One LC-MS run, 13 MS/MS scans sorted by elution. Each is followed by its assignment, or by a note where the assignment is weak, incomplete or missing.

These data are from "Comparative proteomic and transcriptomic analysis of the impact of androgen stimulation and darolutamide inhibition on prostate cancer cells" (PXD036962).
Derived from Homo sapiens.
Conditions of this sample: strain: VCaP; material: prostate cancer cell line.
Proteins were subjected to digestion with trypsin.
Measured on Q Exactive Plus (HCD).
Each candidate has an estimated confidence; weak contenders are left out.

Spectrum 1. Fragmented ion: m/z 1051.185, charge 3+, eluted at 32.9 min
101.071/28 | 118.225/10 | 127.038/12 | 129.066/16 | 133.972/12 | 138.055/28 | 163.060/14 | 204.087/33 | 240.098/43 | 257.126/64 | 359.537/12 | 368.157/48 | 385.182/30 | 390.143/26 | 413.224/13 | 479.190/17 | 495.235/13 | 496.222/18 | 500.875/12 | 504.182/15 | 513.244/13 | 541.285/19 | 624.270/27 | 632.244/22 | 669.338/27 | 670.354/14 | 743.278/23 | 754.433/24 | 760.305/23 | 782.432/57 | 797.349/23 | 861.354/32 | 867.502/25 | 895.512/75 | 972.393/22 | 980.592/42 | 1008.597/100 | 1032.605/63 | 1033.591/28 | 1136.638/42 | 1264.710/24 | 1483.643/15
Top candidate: RQQQQLLIQQQQQQQQQQTQQNHM(+15.99)S picked at isotope +2, probability 95%
Chemical formula: C126H209N47O46S
Calculated mass: 3148.5181 Da
Matched intensity: 63%
Residues whose order the peaks leave open: R1-Q3, H23-S25
Fragment ions:
immonium Q	101.07
int. QQ	257.13
int. QQQ	385.18
y3	390.14
b3	413.22
y4	504.18
int. QQQQ	513.24
b4	541.29
y5	632.24
b5	669.34
y6-NH3	743.28
a6	754.43
y6	760.31
b6	782.43
y7-CH4SO	797.35
y7	861.35
b7	895.51
y8-NH3	972.39
a8	980.59
b8	1008.60
b9	1136.64
b10	1264.71
y12-H2O	1483.64

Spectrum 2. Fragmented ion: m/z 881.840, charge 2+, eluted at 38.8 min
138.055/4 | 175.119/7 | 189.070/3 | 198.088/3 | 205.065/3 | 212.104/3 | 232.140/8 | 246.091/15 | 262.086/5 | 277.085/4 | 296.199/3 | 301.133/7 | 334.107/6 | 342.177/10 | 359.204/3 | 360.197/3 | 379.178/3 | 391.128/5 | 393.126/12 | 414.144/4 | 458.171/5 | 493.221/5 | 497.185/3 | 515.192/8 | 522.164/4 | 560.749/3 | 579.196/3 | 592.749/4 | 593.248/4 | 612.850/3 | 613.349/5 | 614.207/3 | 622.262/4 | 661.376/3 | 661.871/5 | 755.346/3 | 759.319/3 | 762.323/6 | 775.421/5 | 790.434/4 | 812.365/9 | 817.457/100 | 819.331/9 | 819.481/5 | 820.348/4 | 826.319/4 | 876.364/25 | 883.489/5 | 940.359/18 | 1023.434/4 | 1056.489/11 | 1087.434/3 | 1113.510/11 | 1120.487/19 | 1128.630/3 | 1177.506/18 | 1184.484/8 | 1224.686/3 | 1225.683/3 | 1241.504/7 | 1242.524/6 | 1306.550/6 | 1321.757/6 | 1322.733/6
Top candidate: M(+15.99)GGMEGPFGGGM(+31.99)ENMGR, probability 45%; alternatively MGGM(+15.99)EGPFGGGM(+31.99)ENMGR, probability 25%; alternatively MGGM(+15.99)EGPFGGGMENM(+31.99)GR, probability 15%
Positional isomers that this scan does not fully resolve.
Fragment ions for the first candidate:
y1	175.12
b3-CH4SO	198.09
b2	205.07
y2	232.14
b3	262.09
b4	393.13
b5-CH4SO	458.17
b6-CH4SO	515.19
b5	522.16
b6	579.20
y11++	592.75
y11++ 13C	593.25
b8-CH4SO	759.32
y7	826.32
y9	940.36
y10	1087.43
y11	1184.48
y12	1241.50

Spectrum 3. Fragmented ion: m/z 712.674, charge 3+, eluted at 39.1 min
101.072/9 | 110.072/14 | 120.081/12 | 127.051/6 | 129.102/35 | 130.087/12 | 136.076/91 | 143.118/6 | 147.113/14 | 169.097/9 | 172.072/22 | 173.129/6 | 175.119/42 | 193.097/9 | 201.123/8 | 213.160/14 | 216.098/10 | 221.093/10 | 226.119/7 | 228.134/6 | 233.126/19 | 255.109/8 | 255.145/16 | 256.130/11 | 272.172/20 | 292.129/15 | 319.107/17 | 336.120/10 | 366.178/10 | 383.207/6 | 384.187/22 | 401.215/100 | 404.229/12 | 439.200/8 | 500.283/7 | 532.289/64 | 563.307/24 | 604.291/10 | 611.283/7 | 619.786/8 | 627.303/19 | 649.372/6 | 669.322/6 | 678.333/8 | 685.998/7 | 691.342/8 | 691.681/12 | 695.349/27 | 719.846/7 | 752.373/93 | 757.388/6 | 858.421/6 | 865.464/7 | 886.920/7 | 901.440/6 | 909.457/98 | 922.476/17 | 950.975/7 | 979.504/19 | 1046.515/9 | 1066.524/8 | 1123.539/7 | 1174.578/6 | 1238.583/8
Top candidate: GNM(+15.99)PQR(+28.03)GGGGGGSGGIGYPYPR, probability 75%; alternatively something unlisted, probability 25%
Fragment ions:
immonium Q	101.07
immonium Y	136.08
b2	172.07
y1	175.12
int. GY-CO	193.10
int. GY	221.09
int. PQ	226.12
int. GGI	228.13
b3-CH4SO	255.11
y2-NH3	255.15
y2	272.17
b3	319.11
b7-H2O++	384.19
y4	532.29
prec-CH4SO+++	691.34
prec-CH4SO+++ 13C	691.68
y5	695.35
y6	752.37
y7	865.46
y19++	909.46
y8	922.48
y9	979.50
y10	1066.52

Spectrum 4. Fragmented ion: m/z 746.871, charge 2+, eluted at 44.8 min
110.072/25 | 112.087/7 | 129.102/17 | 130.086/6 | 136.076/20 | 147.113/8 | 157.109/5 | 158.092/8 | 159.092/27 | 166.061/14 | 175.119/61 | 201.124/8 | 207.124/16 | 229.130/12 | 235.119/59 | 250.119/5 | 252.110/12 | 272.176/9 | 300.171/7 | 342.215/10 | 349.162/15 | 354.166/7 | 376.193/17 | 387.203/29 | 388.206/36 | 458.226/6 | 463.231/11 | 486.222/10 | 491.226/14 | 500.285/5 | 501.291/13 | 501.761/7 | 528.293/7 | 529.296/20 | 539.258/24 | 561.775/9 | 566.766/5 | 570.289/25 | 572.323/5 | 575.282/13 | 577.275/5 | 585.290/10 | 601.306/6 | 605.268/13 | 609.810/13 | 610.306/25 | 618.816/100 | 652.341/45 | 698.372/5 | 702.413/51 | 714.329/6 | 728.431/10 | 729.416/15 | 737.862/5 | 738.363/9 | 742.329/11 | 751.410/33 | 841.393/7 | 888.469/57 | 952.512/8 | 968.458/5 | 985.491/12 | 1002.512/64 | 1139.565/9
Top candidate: (+27.99)-LDPHNHVLYSNR, probability 90%
Chemical formula: C65H97N21O20
Calculated mass: 1491.7219 Da
Matched intensity: 69%
Residues whose order the peaks leave open: L1-D2, S10-N11
Fragment ions:
immonium H	110.07
immonium R-NH3	112.09
immonium Y	136.08
y1-H2O	157.11
y1-NH3	158.09
y1	175.12
int. PH-CO	207.12
int. PH	235.12
int. HN	252.11
int. PHN	349.16
b3	354.17
y3	376.19
a4	463.23
int. PHNH	486.22
b4	491.23
y8++	501.76
y4	539.26
y9-NH3++	561.78
y9++	570.29
a5	577.28
int. PHNHV	585.29
b5	605.27
y10-H2O++	609.81
y10-NH3++	610.31
y10++	618.82
y5	652.34
int. PHNHVL	698.37
a6	714.33
prec-H2O++	737.86
prec-H2O++ 13C	738.36
b6	742.33
y6	751.41
b7	841.39
y7	888.47
y8-NH3	985.49
y8	1002.51
y9	1139.57

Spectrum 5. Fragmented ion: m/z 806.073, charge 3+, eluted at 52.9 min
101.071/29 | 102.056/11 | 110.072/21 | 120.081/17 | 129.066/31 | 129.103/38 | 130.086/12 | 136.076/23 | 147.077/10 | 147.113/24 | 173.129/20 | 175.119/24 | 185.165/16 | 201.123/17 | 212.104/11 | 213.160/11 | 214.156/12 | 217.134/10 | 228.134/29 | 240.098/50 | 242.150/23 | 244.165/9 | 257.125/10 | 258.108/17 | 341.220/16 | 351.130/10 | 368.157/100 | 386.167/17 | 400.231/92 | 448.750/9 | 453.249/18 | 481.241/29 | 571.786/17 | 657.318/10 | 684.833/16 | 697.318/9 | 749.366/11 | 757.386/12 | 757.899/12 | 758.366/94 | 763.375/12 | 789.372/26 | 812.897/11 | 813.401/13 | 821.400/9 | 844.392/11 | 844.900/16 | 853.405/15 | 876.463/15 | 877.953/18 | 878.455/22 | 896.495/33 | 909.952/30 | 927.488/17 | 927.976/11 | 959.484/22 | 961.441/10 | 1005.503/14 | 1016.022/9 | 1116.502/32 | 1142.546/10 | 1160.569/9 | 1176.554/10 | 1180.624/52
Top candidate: EQQIVIQSSGGLSKD(-18.01)DIENM(+15.99)VK, probability 15%; alternatively EQQIVIQSSGGLSKDD(-18.01)IENM(+15.99)VK, probability 15%; alternatively something unlisted, probability 70%
Positional isomers that this scan does not fully resolve.
Fragment ions for the first candidate:
immonium Q	101.07
a1	102.06
y1-H2O	129.10
y1-NH3	130.09
y1	147.11
int. GGL	228.13
b2-H2O	240.10
b2	258.11
int. QIV	341.22
b3-H2O	368.16
b3	386.17
b4-H2O	481.24
y15++	789.37
y16-NH3++	844.90
y16++	853.41
y17-CH4SO++	877.95
y17-CH4SO++ 13C	878.46
y17++	909.95
y18-CH4SO++	927.49
y18++	959.48
y19++	1016.02
y10	1176.55

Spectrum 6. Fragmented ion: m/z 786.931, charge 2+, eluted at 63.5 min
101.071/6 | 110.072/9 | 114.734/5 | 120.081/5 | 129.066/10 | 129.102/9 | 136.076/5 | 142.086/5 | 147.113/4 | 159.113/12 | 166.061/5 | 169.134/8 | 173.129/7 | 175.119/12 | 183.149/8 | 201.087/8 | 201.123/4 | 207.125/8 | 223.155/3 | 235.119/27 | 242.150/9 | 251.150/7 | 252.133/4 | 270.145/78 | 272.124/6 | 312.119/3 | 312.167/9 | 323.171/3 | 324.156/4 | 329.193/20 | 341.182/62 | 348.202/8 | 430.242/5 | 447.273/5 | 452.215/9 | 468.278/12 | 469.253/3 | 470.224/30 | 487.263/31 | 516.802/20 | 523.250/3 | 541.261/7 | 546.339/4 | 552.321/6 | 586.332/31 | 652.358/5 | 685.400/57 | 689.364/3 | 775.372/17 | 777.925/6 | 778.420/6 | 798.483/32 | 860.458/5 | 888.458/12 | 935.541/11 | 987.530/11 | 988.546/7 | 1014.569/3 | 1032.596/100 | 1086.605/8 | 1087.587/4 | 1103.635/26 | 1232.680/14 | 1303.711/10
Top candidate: (+27.99)-LQAEAPHIVVGTPGR, probability 85%; alternatively something unlisted, probability 15%
Chemical formula: C69H113N21O21
Calculated mass: 1571.8420 Da
Matched intensity: 88%
Residues whose order the peaks leave open: P13-G14
Fragment ions:
immonium Q	101.07
immonium H	110.07
b1	142.09
y1	175.12
int. AE	201.09
int. PH-CO	207.13
int. HI-CO	223.16
int. PH	235.12
a2	242.15
int. HI	251.15
b2-H2O	252.13
b2	270.15
int. AEA	272.12
y3-NH3	312.17
b3-H2O	323.17
b3-NH3	324.16
y3	329.19
b3	341.18
int. PHI	348.20
y4	430.24
int. PHIV	447.27
b4-H2O	452.22
y9++	468.28
y5-H2O	469.25
b4	470.22
y5	487.26
y10++	516.80
b5-H2O	523.25
b5	541.26
int. PHIVV	546.34
y11++	552.32
y6	586.33
y13++	652.36
y7	685.40
b7	775.37
prec-H2O++	777.93
prec-NH3++	778.42
y8	798.48
a8	860.46
b8	888.46
y9	935.54
b9	987.53
y10	1032.60
b10	1086.61
y11	1103.64
y12	1232.68
y13	1303.71

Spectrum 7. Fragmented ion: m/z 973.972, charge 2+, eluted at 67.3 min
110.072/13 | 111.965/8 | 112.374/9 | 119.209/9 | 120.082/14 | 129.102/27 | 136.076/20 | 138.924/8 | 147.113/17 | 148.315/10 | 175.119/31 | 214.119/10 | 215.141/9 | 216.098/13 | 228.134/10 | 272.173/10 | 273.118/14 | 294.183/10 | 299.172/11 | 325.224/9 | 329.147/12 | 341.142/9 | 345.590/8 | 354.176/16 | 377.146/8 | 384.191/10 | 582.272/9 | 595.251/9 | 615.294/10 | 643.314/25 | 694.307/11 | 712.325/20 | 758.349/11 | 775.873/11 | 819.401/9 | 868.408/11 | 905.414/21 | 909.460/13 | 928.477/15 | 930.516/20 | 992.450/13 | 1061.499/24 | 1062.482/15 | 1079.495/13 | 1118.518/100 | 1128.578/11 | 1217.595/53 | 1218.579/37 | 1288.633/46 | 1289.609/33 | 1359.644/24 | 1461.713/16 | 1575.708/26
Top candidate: GTGGVDTAAVGGVFDVSNAD(-18.01)R, probability 75%; alternatively GTGGVDTAAVGGVFDVS(-18.01)NADR, probability 15%; alternatively something unlisted, probability 10%
Positional isomers that this scan does not fully resolve.
Fragment ions for the first candidate:
immonium F	120.08
y1	175.12
int. GGV	214.12
b3	216.10
int. AVG	228.13
b4	273.12
int. AAVG	299.17
int. GGVD	329.15
b5-H2O	354.18
y6	643.31
b9-H2O	712.33
y7	758.35
b11-H2O	868.41
y8	905.41
y10	1061.50
y11	1118.52
y12	1217.60
y13	1288.63
y14	1359.64
y16	1575.71

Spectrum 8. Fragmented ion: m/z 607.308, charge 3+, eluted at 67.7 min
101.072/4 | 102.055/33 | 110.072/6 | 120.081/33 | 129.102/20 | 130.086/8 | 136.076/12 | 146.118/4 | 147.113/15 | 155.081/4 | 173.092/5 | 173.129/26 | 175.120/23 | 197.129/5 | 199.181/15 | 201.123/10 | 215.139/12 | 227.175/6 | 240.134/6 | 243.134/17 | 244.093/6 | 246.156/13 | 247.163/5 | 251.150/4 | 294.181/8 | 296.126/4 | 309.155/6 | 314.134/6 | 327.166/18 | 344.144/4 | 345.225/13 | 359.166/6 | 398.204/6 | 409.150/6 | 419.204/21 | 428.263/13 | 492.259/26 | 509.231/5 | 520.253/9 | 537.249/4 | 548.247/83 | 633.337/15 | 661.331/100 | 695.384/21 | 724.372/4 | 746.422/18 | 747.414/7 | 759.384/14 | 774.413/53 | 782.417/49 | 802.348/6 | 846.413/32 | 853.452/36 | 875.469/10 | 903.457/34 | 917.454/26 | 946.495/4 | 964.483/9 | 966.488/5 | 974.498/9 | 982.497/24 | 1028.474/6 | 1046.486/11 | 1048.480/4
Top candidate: RFDEILEASD(-18.01)GIM(+15.99)VAR, probability 85%; alternatively something unlisted, probability 15%
Chemical formula: C78H126N22O26S
Calculated mass: 1818.8934 Da
Matched intensity: 75%
Residues whose order the peaks leave open: R1-D3, D10-I12
Fragment ions:
immonium E	102.06
immonium F	120.08
y1	175.12
int. IL-CO	199.18
int. EI-CO	215.14
int. IL	227.18
int. EI	243.13
y2	246.16
y3	345.23
b3	419.20
y4-CH4SO	428.26
y4	492.26
a4	520.25
b4	548.25
a5	633.34
b5	661.33
y7-CH4SO	695.38
a6	746.42
y7	759.38
b6	774.41
y8-CH4SO	782.42
y8	846.41
y9-CH4SO	853.45
b7	903.46
y9	917.45
a8	946.50
b8	974.50
y10-CH4SO	982.50
y10-H2O	1028.47
y10	1046.49

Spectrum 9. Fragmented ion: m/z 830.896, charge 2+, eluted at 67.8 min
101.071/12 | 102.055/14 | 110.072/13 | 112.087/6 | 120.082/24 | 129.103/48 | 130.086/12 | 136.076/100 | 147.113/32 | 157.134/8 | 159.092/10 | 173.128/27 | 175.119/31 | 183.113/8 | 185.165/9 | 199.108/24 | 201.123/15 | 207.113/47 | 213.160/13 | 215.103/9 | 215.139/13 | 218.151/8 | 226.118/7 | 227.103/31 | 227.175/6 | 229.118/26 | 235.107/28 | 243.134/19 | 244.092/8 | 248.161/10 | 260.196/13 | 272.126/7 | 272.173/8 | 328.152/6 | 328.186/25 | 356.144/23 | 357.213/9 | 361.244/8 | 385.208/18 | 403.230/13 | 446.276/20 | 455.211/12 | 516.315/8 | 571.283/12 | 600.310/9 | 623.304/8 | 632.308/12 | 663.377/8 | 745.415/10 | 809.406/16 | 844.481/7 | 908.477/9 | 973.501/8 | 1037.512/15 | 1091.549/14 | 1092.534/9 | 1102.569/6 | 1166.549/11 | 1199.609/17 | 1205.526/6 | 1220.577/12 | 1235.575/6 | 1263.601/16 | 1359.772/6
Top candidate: SFYPEEVSS(+27.99)M(+15.99)VLTK, probability 45%; alternatively SFYPEEVS(+27.99)SM(+15.99)VLTK, probability 45%
Positional isomers that this scan does not fully resolve.
Fragment ions for the first candidate:
immonium E	102.06
immonium F	120.08
y1-H2O	129.10
y1-NH3	130.09
immonium Y	136.08
y1	147.11
a2	207.11
b2	235.11
y2	248.16
int. PEE	356.14
y3	361.24
int. PEEV	455.21
y11-CH4SO++	600.31
y11-H2O++	623.30
y11++	632.31
y7	809.41
y8-CH4SO	844.48
y8	908.48
y9	1037.51
y10	1166.55
y11-CH4SO	1199.61
y11	1263.60

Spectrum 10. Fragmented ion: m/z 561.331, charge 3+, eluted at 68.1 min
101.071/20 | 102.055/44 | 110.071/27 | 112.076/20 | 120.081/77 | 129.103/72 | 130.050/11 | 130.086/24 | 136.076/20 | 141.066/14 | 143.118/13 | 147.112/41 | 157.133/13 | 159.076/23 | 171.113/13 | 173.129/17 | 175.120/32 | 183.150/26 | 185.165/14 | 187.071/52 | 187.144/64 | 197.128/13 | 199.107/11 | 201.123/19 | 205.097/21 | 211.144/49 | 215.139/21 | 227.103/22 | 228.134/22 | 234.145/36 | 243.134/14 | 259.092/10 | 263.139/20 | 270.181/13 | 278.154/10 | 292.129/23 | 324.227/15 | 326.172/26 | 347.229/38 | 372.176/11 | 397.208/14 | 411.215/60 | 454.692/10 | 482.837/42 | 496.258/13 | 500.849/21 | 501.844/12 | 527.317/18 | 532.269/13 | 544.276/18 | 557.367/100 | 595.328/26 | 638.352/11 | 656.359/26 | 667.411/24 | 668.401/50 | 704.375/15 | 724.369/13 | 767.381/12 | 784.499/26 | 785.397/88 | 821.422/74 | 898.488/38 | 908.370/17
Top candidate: K(+27.99)KELEEIVQPIISK, probability 30%; alternatively (+27.99)-KKELEEIVQPIISK, probability 30%; alternatively KK(+27.99)ELEEIVQPIISK, probability 30%; alternatively something unlisted, probability 10%
Positional isomers that this scan does not fully resolve.
Fragment ions for the first candidate:
immonium Q	101.07
immonium E	102.06
a1	129.10
y1-NH3	130.09
y1	147.11
b3-NH3++	199.11
y2	234.15
y5-H2O++	270.18
int. PII	324.23
y3	347.23
int. ELE	372.18
b3-NH3	397.21
b4	527.32
y5	557.37
b5-H2O	638.35
b5	656.36
y6-H2O	667.41
y6-NH3	668.40
y7	784.50
b6	785.40
b7	898.49

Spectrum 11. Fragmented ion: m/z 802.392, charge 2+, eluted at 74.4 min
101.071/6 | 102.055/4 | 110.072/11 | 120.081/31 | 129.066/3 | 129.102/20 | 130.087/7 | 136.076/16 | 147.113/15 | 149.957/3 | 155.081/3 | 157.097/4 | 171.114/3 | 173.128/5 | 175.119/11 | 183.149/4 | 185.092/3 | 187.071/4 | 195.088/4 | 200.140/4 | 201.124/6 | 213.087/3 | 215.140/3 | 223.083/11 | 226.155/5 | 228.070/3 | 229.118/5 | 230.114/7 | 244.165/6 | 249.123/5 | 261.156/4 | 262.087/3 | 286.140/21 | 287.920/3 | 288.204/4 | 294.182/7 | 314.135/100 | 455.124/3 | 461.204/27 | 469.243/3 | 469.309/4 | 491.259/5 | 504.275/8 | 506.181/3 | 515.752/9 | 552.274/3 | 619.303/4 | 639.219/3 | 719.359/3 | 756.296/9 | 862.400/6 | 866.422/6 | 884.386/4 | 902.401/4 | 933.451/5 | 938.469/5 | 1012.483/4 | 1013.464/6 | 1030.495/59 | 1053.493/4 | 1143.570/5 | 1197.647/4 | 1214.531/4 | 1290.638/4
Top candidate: (+27.99)-DAVFIPAGWDNDKK, probability 80%; alternatively something unlisted, probability 20%
Fragment ions:
int. AG-CO	101.07
immonium F	120.08
int. AG	129.07
y1-H2O	129.10
y1-NH3	130.09
y1	147.11
int. AV	171.11
a2	187.07
a3	286.14
b3	314.14
b4	461.20
y4	504.28
y9++	515.75
y5	619.30
y7	862.40
y8	933.45
y9-H2O	1012.48
y9-NH3	1013.46
y9	1030.50
y10	1143.57
b11	1214.53
y11	1290.64

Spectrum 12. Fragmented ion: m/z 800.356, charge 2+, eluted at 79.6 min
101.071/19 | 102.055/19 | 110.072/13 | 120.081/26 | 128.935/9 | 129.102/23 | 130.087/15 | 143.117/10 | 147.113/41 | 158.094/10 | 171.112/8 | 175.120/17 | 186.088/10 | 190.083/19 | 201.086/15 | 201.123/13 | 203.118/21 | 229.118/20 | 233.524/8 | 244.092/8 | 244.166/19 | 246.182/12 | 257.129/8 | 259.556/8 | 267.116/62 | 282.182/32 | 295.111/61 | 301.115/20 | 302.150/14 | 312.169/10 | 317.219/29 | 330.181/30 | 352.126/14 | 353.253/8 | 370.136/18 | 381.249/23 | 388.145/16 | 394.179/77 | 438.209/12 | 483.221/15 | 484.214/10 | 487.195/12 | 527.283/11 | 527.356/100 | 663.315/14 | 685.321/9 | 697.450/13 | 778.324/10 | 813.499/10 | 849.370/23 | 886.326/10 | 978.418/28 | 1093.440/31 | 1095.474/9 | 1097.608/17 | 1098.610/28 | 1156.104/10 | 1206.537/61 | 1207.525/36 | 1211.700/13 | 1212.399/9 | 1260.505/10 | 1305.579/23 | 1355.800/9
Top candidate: M(+15.99)FVLDEADEMLS(+27.99)R, probability 80%; alternatively something unlisted, probability 20%
Fragment ions:
immonium E	102.06
immonium F	120.08
y1-NH3	158.09
y1	175.12
a2	267.12
b2	295.11
b3-CH4SO	330.18
b3	394.18
y5	663.32
y7	849.37
y8	978.42
y9	1093.44
y10	1206.54
y11	1305.58

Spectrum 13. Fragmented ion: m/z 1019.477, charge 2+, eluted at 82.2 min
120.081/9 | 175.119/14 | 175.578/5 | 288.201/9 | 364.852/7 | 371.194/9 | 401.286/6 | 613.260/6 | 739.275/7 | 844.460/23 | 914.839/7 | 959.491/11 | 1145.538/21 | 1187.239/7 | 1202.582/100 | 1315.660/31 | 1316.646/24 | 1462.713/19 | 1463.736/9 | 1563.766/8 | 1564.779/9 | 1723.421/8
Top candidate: STNGDTFLGGEDFD(-18.01)QALLR, probability 85%; alternatively something unlisted, probability 15%
Chemical formula: C88H132N24O32
Calculated mass: 2036.9439 Da
Matched intensity: 75%
Residues whose order the peaks leave open: S1-D5, G10-E11, F13-A16
Fragment ions:
immonium F	120.08
y1	175.12
y2	288.20
y3	401.29
y7	844.46
y8	959.49
y10	1145.54
y11	1202.58
y12	1315.66
y13	1462.71
y14	1563.77
y14 13C	1564.78